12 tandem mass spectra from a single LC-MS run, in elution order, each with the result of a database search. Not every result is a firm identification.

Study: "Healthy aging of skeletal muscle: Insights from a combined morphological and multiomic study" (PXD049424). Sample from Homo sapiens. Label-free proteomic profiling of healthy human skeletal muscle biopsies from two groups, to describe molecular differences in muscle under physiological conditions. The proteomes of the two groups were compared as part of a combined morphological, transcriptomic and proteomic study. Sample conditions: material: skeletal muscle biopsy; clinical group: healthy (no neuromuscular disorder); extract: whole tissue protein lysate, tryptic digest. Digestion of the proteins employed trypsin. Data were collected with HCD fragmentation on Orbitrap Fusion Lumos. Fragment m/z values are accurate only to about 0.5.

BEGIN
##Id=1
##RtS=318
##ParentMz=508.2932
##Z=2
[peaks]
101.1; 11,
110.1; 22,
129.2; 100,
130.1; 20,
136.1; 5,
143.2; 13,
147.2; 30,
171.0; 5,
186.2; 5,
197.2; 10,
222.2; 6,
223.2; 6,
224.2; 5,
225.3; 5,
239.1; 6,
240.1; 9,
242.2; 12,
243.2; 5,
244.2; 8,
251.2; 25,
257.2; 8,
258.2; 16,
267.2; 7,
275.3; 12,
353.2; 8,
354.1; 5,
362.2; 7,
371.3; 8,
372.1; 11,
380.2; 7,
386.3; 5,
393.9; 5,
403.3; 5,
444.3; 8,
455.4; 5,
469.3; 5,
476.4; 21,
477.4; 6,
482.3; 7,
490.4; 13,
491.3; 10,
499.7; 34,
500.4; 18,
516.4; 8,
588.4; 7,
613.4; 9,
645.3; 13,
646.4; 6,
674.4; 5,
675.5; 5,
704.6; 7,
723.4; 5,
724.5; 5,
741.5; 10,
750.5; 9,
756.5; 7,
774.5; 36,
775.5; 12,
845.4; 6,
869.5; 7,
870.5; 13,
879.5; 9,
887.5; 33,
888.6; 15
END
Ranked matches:
#1 QT(fo)KLEIQK | 60%
#2 (fo)-QTKLEIQK | 20%
#3 none of these | 20%
Peak assignments (top candidate): 101.1: a1 | 129.2: y1-H2O | 147.2: y1 | 240.1: b2-H2O | 257.2: y2-H2O | 258.2: b2 | 275.3: y2 | 386.3: b3 | 444.3: y7 2+ | 482.3: b4-NH3 | 499.7: precursor-H2O 2+ | 613.4: y5-NH3 | 723.4: b6-H2O | 724.5: b6-NH3 | 741.5: b6 | 869.5: b7 | 887.5: y7 | 888.6: y7 iso1

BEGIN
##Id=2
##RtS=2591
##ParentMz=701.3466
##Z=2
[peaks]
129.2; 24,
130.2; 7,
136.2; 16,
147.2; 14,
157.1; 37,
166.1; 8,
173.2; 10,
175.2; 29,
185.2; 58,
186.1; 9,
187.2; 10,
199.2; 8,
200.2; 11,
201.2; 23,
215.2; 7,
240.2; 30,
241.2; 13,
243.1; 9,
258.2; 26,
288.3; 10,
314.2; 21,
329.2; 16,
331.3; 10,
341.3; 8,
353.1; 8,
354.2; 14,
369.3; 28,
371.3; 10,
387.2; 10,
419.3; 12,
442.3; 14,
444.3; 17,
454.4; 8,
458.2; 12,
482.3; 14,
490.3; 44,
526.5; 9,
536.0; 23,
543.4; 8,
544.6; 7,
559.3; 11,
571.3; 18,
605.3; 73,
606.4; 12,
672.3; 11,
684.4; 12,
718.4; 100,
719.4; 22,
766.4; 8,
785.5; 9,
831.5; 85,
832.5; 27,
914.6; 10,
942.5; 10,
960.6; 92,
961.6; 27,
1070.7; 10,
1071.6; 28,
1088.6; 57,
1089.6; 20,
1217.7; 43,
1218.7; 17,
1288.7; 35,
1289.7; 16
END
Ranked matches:
#1 IAEQELLDAS(fo)ER | 90%
Chemical formula: C58H96N16O24; Bonds covered: 10 of 11; Order not fixed by the main ion series: S10-E11
Peak assignments: 157.1: a2 or y1-H2O | 175.2: y1 | 185.2: b2 | 314.2: b3 | 419.3: y3 | 442.3: b4 | 490.3: y4 | 543.4: a5 | 571.3: b5 | 605.3: y5 | 606.4: y5 iso1 | 684.4: b6 | 718.4: y6 | 719.4: y6 iso1 | 831.5: y7 | 832.5: y7 iso1 | 942.5: y8-H2O | 960.6: y8 | 961.6: y8 iso1 | 1070.7: a10 or y9-H2O | 1071.6: y9-NH3 | 1088.6: y9 | 1089.6: y9 iso1 | 1217.7: y10 | 1218.7: y10 iso1 | 1288.7: y11 | 1289.7: y11 iso1

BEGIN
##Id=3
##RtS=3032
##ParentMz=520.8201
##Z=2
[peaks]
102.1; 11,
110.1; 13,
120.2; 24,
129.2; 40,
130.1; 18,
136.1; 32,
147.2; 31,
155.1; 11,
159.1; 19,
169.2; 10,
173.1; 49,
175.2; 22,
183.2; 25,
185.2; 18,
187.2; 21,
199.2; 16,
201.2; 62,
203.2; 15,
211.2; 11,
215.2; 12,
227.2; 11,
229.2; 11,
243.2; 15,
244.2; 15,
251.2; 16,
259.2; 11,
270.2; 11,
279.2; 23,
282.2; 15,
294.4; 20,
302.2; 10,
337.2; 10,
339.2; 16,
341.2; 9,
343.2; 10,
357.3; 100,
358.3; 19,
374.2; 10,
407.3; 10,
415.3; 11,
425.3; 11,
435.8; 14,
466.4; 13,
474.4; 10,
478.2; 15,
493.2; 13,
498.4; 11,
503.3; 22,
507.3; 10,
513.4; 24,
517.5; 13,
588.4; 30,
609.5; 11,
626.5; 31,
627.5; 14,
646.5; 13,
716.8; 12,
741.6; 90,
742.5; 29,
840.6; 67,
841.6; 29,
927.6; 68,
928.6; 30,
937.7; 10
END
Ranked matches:
#1 LSVDLK(fo)PLK | 90%
Chemical formula: C48H85N11O14; Bonds covered: 7 of 8; Protein: Myosin-binding protein C, slow-type (MYBPC1, Q00872); Protein's organism: Homo sapiens; Order not fixed by the main ion series: P7-L8
Peak assignments: 129.2: y1-H2O | 147.2: y1 | 173.1: a2 | 183.2: b2-H2O | 201.2: b2 | 243.2: y2-NH3 | 282.2: b3-H2O | 357.3: y3 | 358.3: y3 iso1 | 415.3: b4 | 513.4: y4 | 609.5: y5-NH3 | 626.5: y5 | 627.5: y5 iso1 | 741.6: y6 | 742.5: y6 iso1 | 840.6: y7 | 841.6: y7 iso1 | 927.6: y8 | 928.6: y8 iso1

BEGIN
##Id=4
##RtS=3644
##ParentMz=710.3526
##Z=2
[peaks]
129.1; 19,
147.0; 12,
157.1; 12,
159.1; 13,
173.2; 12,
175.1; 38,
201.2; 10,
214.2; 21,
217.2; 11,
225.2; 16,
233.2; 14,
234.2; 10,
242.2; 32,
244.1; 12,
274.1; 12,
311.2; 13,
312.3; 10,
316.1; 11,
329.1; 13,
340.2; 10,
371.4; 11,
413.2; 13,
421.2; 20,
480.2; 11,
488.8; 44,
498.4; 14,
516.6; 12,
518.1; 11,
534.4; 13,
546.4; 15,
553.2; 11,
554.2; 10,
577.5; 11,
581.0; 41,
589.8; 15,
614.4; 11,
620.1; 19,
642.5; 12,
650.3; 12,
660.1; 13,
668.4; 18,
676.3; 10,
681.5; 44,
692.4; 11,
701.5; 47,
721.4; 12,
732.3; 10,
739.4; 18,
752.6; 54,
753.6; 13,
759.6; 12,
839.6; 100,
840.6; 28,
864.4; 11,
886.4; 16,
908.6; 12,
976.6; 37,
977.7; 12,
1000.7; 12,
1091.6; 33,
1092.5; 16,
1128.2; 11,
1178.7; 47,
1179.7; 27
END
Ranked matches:
#1 (fo)-GGVSDHSAFLFVR | 85%
#2 none of these | 15%
Chemical formula: C64H94N18O19; Bonds covered: 10 of 12; Protein: Myomesin-2 (MYOM2, P54296); Protein's organism: Homo sapiens; Order not fixed by the main ion series: G1-V3
Peak assignments: 175.1: y1 | 214.2: a3 | 242.2: b3 | 274.1: y2 | 311.2: b4-H2O | 329.1: b4 | 421.2: y3 | 488.8: y8 2+ | 534.4: y4 | 546.4: y9 2+ | 581.0: y10-H2O 2+ | 650.3: b7-H2O | 668.4: b7 | 681.5: y5 | 701.5: precursor-H2O 2+ | 721.4: b8-H2O | 739.4: b8 | 752.6: y6 | 753.6: y6 iso1 | 839.6: y7 | 840.6: y7 iso1 | 886.4: b9 | 976.6: y8 | 977.7: y8 iso1 | 1091.6: y9 | 1092.5: y9 iso1 | 1178.7: y10 | 1179.7: y10 iso1

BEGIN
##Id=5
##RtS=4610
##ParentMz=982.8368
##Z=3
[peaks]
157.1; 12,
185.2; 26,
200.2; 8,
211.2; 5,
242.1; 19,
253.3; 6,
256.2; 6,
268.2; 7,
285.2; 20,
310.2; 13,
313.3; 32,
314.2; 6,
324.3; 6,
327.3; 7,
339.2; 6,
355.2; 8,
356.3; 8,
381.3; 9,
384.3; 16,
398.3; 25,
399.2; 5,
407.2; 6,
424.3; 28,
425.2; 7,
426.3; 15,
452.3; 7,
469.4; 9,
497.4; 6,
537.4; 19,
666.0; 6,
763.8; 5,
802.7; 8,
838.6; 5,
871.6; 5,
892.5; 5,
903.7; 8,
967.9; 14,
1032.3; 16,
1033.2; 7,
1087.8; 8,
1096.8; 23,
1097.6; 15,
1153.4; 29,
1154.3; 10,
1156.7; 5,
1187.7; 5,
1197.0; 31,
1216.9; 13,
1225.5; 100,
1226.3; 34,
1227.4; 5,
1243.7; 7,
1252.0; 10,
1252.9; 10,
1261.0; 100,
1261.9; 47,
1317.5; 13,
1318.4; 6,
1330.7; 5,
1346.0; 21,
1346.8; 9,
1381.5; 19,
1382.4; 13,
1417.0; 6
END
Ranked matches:
#1 LAAGLAGSLEEQMAGLRQQ(deam)EQNIINYK | 35%
#2 LAAGLAGSLEEQMAGLRQ(deam)QEQNIINYK | 35%
#3 LAAGLAGSLEEQ(deam)MAGLRQQEQNIINYK | 10%
#4 LAAGLAGSLEEQMAGLRQQEQN(deam)IINYK | 5%
Protein: Alpha-actinin-3 (ACTN3, Q08043); Protein's organism: Homo sapiens
Peak assignments (top candidate): 157.1: a2 | 185.2: b2 | 256.2: b3 | 285.2: a4 | 310.2: y2 | 313.3: b4 | 398.3: a5 | 407.2: y3-NH3 | 424.3: y3 | 425.2: y3 iso1 | 426.3: b5 | 469.4: a6 | 497.4: b6 | 537.4: y4 | 838.6: y14 2+ | 892.5: y7 | 967.9: y16 2+ | 1032.3: y17 2+ | 1153.4: y19 2+ | 1197.0: y20 2+ | 1225.5: y21 2+ | 1261.0: y22 2+ | 1317.5: y23 2+ | 1346.0: y24 2+ | 1381.5: y25 2+

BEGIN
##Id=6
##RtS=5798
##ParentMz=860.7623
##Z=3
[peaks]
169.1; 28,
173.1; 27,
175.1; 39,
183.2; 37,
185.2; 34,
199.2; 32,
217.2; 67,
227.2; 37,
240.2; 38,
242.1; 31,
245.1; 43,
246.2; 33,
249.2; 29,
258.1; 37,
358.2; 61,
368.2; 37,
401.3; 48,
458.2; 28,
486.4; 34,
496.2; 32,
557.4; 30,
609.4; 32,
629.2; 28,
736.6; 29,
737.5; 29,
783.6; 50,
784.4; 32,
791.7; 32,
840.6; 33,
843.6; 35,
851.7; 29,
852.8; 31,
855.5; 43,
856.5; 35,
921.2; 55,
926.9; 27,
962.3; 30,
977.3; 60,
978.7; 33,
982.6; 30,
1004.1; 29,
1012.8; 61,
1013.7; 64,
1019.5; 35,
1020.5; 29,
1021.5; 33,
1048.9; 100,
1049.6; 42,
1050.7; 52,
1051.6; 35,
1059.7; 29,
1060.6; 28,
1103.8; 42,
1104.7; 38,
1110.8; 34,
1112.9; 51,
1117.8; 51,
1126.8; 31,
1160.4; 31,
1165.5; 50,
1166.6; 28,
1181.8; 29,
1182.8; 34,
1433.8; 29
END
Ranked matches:
#1 (fo)-SELQAALEEAEASLEHEEGKILR | 40%
#2 none of these | 60%
Peak assignments: 175.1: y1 | 217.2: a2 | 245.1: b2 | 358.2: b3 | 401.3: y3 | 458.2: a4 | 486.4: b4 | 557.4: b5 | 791.7: y14 2+ | 977.3: y17 2+ | 982.6: b9-NH3 | 1012.8: y18 2+ | 1110.8: y9

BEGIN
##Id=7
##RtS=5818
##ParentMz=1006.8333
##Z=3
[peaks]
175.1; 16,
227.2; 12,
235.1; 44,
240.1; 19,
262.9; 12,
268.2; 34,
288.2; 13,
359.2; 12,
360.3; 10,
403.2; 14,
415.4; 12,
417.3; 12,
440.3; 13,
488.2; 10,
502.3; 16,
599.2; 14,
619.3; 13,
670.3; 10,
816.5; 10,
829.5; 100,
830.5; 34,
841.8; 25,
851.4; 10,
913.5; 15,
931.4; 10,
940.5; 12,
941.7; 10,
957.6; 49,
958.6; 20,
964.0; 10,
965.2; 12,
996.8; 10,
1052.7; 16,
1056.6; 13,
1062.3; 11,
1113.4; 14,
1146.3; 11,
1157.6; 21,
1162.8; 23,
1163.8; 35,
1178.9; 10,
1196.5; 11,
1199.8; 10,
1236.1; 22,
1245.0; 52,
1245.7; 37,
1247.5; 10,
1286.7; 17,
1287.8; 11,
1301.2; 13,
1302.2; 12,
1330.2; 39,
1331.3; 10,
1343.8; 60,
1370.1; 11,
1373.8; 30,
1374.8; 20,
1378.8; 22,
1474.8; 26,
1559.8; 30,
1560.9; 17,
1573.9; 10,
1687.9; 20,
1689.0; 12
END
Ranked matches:
#1 DFPGIYTTINAHQ(deam)WSETVQPIMEALR | 40%
#2 DFPGIYTTIN(deam)AHQWSETVQPIMEALR | 35%
#3 DFPGIYTTINAHQWSETVQPIMEALR via the M+1 peak | 15%
Protein: COP9 signalosome complex subunit 8 (COPS8, Q99627); Protein's organism: Homo sapiens
Peak assignments (top candidate): 175.1: y1 | 235.1: a2 | 288.2: y2 | 359.2: y3 | 415.4: y7 2+ | 417.3: b4 | 488.2: y4 | 502.3: a5 | 619.3: y5 | 829.5: y7 | 830.5: y7 iso1 | 913.5: y15 2+ | 931.4: b16 2+ | 957.6: y8 | 958.6: y8 iso1 | 1056.6: y9 | 1113.4: y19 2+ | 1157.6: y10 | 1163.8: y20 2+ | 1236.1: y21-H2O 2+ | 1245.0: y21 2+ | 1286.7: y11 | 1287.8: y11 iso1 | 1330.2: y23 2+ | 1373.8: y12 | 1374.8: y12 iso1 | 1378.8: y24 2+ | 1559.8: y13 | 1560.9: y13 iso1

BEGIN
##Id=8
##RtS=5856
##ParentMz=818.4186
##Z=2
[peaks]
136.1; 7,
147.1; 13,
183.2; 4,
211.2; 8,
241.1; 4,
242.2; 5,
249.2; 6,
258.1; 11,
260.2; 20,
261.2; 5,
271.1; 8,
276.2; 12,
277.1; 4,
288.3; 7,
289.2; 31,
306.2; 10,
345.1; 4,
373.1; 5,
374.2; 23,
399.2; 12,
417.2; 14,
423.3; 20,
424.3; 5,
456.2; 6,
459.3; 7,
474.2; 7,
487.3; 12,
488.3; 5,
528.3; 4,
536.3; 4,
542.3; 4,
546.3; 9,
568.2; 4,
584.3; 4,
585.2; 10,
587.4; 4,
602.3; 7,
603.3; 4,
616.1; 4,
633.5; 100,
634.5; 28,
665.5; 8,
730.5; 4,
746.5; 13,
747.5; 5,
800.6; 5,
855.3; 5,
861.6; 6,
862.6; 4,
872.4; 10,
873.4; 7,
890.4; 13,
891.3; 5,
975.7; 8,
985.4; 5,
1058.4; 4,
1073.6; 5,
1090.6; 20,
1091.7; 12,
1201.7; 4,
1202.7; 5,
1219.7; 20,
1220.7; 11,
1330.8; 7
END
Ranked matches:
#1 (fo)-LFQEDNDIPLYLK | 65%
#2 none of these | 35%
Peak assignments: 136.1: imm Y | 147.1: y1 | 242.2: y2-H2O | 260.2: y2 | 271.1: b2-H2O | 289.2: b2 | 374.2: y6 2+ | 399.2: b3-H2O | 417.2: b3 | 423.3: y3 | 424.3: y3 iso1 | 528.3: b4-H2O | 536.3: y4 | 546.3: b4 | 633.5: y5 | 634.5: y5 iso1 | 665.5: y11-H2O 2+ | 746.5: y6 | 747.5: y6 iso1 | 861.6: y7 | 862.6: y7 iso1 | 872.4: b7-H2O | 890.4: b7 | 891.3: b7 iso1 | 975.7: y8 | 985.4: b8-H2O | 1073.6: y9-NH3 | 1090.6: y9 | 1091.7: y9 iso1 | 1201.7: y10-H2O | 1202.7: y10-NH3 | 1219.7: y10 | 1220.7: y10 iso1 | 1330.8: y11-NH3

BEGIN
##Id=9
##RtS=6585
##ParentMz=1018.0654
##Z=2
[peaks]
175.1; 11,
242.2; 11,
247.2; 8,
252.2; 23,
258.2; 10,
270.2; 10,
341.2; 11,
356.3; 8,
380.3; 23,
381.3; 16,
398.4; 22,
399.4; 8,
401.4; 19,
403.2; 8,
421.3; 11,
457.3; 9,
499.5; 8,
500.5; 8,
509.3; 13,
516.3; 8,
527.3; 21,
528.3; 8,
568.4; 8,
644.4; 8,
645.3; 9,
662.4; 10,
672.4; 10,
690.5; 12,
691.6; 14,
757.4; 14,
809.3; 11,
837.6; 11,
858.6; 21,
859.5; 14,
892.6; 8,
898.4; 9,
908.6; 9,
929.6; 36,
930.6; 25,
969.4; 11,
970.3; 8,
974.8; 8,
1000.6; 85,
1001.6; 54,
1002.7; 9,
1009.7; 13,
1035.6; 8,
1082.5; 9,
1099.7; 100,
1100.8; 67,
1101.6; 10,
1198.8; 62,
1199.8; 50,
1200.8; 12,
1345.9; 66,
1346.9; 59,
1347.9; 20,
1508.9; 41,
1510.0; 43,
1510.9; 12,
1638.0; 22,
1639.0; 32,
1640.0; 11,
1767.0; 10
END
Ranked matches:
#1 (fo)-LKQEYFVVAATLQDIIR | 75%
#2 LK(fo)QEYFVVAATLQDIIR | 15%
Peak assignments (top candidate): 175.1: y1 | 242.2: a2 | 252.2: b2-H2O | 270.2: b2 | 380.3: b3-H2O | 398.4: b3 | 401.4: y3 | 509.3: b4-H2O | 516.3: y4 | 527.3: b4 | 528.3: b4 iso1 | 644.4: y5 | 662.4: a5 | 672.4: b5-H2O | 690.5: b5 | 757.4: y6 | 837.6: b6 | 858.6: y7 | 859.5: y7 iso1 | 908.6: a7 | 929.6: y8 | 930.6: y8 iso1 | 1000.6: y9 | 1001.6: y9 iso1 | 1035.6: b8 | 1099.7: y10 | 1100.8: y10 iso1 | 1198.8: y11 | 1199.8: y11 iso1 | 1345.9: y12 | 1346.9: y12 iso1 | 1508.9: y13 | 1510.0: y13 iso1 | 1638.0: y14

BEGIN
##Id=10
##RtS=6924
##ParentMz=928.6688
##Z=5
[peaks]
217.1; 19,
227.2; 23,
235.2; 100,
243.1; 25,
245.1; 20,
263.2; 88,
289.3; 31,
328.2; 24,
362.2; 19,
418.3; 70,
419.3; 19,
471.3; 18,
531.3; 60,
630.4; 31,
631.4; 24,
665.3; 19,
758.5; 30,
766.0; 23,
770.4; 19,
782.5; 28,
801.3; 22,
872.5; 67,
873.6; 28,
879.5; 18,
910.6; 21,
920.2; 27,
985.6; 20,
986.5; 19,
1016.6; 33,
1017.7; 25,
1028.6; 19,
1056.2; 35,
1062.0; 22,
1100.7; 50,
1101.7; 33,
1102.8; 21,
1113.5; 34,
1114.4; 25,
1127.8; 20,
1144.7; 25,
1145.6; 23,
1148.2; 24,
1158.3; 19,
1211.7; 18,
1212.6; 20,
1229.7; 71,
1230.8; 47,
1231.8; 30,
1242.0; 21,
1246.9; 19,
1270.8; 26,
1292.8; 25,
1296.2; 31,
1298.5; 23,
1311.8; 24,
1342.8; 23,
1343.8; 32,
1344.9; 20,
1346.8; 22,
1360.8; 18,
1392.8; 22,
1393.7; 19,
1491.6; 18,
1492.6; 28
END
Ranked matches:
#1 VYVSSFWPQEYKPDTHQELFLQEEISLLEDLNQVIENR via the M+3 peak | 70%
#2 VYVSSFWPQEYKPDTHQ(deam)ELFLQEEISLLEDLNQVIENR via the M+2 peak | 10%
#3 VYVSSFWPQ(deam)EYKPDTHQELFLQEEISLLEDLNQVIENR via the M+2 peak | 10%
#4 none of these | 10%
Protein: Sarcalumenin (SRL, Q86TD4); Protein's organism: Homo sapiens
Peak assignments (top candidate): 235.2: a2 | 263.2: b2 | 289.3: y2 | 362.2: b3 | 418.3: y3 | 419.3: y3 iso1 | 531.3: y4 | 630.4: y5 | 665.3: b6-H2O | 758.5: y6 | 872.5: y7 | 873.6: y7 iso1 | 985.6: y8 | 1100.7: y9 | 1101.7: y9 iso1 | 1211.7: y10-H2O | 1229.7: y10 | 1230.8: y10 iso1 | 1242.0: b20 2+ | 1298.5: b21 2+ | 1342.8: y11 | 1491.6: b24 2+

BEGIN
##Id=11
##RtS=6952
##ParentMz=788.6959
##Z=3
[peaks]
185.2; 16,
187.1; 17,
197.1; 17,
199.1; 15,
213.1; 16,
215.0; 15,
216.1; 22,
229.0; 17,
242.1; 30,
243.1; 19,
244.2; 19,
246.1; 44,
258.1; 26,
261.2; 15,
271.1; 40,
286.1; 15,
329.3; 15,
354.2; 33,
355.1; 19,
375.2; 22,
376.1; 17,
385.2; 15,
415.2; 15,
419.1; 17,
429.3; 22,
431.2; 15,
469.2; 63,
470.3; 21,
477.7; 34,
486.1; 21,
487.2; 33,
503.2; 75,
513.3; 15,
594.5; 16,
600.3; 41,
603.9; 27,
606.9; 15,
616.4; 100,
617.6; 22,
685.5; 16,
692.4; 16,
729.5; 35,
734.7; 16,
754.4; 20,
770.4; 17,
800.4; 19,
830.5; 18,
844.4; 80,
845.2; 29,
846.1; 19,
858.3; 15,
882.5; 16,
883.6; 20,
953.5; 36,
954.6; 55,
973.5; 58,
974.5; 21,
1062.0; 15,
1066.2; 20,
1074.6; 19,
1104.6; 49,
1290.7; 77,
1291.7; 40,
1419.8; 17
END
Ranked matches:
#1 (fo)-LETDISQMQGEMEDILQEAR | 85%
#2 none of these | 15%
Chemical formula: C96H158N26O39S2; Bonds covered: 12 of 19; Protein: Myosin-2 (MYH2, Q9UKX2); Protein's organism: Homo sapiens; Order not fixed by the main ion series: L1-E2, T3-D4, S6-Q9, G10-E11, A19-R20
Peak assignments: 246.1: y2 | 271.1: b2 | 354.2: b3-H2O | 375.2: y3 | 469.2: b4-H2O | 470.3: b4-H2O iso1 | 487.2: b4 | 503.2: y4 | 600.3: b5 | 616.4: y5 | 729.5: y6 | 830.5: y14-H2O 2+ | 844.4: y7 | 845.2: y7 iso1 | 973.5: y8 | 974.5: y8 iso1 | 1074.6: b9 | 1104.6: y9 | 1290.7: y11 | 1291.7: y11 iso1

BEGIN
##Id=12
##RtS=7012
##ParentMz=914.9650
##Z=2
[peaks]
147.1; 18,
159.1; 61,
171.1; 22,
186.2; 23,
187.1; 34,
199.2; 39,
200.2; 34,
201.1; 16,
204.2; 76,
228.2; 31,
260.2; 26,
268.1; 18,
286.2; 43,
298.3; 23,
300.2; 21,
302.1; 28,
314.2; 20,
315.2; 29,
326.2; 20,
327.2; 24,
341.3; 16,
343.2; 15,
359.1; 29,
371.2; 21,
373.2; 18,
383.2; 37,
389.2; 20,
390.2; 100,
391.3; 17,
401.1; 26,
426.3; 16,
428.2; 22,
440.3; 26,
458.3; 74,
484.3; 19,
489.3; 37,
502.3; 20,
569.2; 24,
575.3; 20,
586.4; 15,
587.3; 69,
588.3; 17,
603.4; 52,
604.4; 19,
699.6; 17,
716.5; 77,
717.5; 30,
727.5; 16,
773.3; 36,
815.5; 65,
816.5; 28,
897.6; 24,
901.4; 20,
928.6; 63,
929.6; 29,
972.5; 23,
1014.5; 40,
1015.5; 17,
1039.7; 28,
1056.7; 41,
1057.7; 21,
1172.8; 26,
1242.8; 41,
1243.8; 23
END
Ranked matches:
#1 (fo)-GLSDGEWQLVLNVWGK | 85%
#2 none of these | 15%
Chemical formula: C84H125N21O25; Bonds covered: 14 of 15; Protein: Myoglobin (MB, P02144); Protein's organism: Homo sapiens; Order not fixed by the main ion series: G1-L2
Peak assignments: 147.1: y1 | 159.1: imm W | 171.1: a2 | 186.2: y2-H2O | 199.2: b2 | 204.2: y2 | 268.1: b3-H2O | 286.2: b3 | 373.2: a4 or y3-NH3 | 383.2: b4-H2O | 390.2: y3 | 391.3: y3 iso1 | 401.1: b4 | 440.3: b5-H2O | 458.3: b5 | 489.3: y4 | 569.2: b6-H2O | 586.4: y5-NH3 | 587.3: b6 | 588.3: b6 iso1 | 603.4: y5 | 604.4: y5 iso1 | 716.5: y6 | 717.5: y6 iso1 | 773.3: b7 | 815.5: y7 | 816.5: y7 iso1 | 901.4: b8 | 928.6: y8 | 929.6: y8 iso1 | 1014.5: b9 | 1015.5: b9 iso1 | 1039.7: y9-NH3 | 1056.7: y9 | 1057.7: y9 iso1 | 1242.8: y10 | 1243.8: y10 iso1